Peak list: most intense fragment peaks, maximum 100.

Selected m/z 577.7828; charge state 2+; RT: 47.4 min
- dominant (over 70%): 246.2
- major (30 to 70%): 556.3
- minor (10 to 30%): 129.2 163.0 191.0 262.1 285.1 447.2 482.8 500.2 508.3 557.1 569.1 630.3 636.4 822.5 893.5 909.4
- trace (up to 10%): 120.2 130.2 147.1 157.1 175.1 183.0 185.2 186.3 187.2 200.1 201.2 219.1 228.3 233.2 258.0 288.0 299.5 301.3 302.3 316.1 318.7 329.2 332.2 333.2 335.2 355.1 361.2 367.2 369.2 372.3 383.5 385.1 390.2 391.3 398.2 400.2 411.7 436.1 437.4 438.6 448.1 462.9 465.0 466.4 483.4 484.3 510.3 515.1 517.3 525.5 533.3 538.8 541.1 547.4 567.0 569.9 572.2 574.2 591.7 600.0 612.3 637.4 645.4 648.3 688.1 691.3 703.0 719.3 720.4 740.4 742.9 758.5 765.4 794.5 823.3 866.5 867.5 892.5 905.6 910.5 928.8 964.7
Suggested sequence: [Carbamyl]-FAAGEKFDAR
Assignment confidence: highly likely, 85%
Modified residues: carbamylation on the N-terminus
Molecular formula: C51H75N15O16
Intensity explained: 52%
Bond coverage: 8 of 9
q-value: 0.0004
Organism: Methylorubrum extorquens
Observed mass: 1153.551 Da
Fragment matches: 246.2 y2, 262.1 b2, 482.8 y9(2+), 822.5 y7, 447.2 y8(2+), 893.5 y8, 191.0 b1, 636.4 y5, 909.4 b8, 508.3 y4, 569.1 precursor-H2O(2+), 163.0 a1, 630.3 b6-NH3, 411.7 y7(2+), 333.2 b3, 157.1 y1-H2O, 910.5 b8 13C, 120.2 immonium F, 765.4 y6, 794.5 b7, 637.4 y5 13C, 372.3 b4-H2O, 390.2 b4, 361.2 y3

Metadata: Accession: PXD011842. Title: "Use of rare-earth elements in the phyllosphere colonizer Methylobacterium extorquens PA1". This one is from Methylorubrum extorquens PA1. Conditions of this sample: strain: PA1; material: bacterial cells. Proteolytic enzyme: trypsin. Instrument and fragmentation method: Orbitrap Fusion, HCD. Low-resolution MS/MS; allow 0.5 m/z on fragment masses.